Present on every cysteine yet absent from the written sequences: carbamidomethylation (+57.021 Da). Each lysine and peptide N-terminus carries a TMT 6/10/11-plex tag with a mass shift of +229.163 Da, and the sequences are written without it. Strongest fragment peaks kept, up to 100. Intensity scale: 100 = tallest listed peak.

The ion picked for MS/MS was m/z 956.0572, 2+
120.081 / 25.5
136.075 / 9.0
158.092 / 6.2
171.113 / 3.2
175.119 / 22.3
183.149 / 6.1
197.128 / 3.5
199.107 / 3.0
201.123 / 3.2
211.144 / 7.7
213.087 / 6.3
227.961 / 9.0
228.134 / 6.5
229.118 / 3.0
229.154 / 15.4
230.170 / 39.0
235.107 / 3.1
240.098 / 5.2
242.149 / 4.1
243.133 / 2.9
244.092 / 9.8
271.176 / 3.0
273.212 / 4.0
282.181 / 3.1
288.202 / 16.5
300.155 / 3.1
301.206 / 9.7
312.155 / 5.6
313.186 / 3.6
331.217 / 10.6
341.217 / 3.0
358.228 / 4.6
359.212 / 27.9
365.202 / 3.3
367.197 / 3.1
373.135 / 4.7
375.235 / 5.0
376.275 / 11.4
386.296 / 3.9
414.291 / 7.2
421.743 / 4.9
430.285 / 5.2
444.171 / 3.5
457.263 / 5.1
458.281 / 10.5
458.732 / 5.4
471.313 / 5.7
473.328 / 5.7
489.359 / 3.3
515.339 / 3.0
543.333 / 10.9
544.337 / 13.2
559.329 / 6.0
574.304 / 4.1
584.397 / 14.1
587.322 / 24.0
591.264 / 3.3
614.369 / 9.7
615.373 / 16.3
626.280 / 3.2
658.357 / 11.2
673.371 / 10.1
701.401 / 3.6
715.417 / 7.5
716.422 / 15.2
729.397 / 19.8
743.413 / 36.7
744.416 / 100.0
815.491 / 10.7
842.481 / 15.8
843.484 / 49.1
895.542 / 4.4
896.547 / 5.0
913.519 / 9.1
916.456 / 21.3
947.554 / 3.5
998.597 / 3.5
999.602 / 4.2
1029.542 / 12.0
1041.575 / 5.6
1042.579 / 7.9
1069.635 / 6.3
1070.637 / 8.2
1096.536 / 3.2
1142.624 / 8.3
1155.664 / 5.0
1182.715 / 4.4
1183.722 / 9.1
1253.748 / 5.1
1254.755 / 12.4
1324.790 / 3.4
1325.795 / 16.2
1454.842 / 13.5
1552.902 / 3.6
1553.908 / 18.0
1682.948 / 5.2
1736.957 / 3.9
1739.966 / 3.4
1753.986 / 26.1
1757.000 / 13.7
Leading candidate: EVEAALAQLVQLELR
ID confidence: 99%
PTMs: only the fixed ones | Formula: C82[13C]4H148N21[15N]O26 | Precursor mass error: -2.2 ppm | Backbone bonds with an ion: 10 of 14 | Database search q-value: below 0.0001 | Species: Drosophila melanogaster
Identified fragments:
| m/z | ion |
|---|---|
| 175.119 | y(1) +R |
| 288.202 | y(2) +L |
| 998.597 | y(8) |
| 1069.635 | y(9) +A |
| 1182.715 | y(10) +L |
| 1324.790 | y(12) +AA |
| 1552.902 | y(14) +VE |
| 359.212 | b(1) +E |
| 458.281 | b(2) +V |
| 587.322 | b(3) +E |
| 658.357 | b(4) +A |
| 729.397 | b(5) +A |
| 842.481 | b(6) +L |
| 913.519 | b(7) +A |
| 1041.575 | b(8) +Q |
| 158.092 | y(1)-NH3 |
| 271.176 | y(2)-NH3 |
| 331.217 | a(1) |
| 430.285 | a(2) |
| 559.329 | a(3) |
| 701.401 | a(5) |
| 300.155 | internal-VEA |
| 313.186 | internal-LAQ |
| 341.217 | internal-QLV |
| 230.170 | intact tag |
| 999.602 | y(8) 13C |
| 1070.637 | y(9) 13C |

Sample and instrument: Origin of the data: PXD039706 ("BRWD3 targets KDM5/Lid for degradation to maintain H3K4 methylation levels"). The sample derives from Drosophila melanogaster. Experimental condition: material: embryos; time: 18-24 h after egg laying; extract: anti-HA immunoprecipitation; mixed conditions: BRWD3-HA IP and Oregon-R control IP, 3 replicates each. Proteolysis: trypsin. Instrument: Orbitrap Fusion, HCD.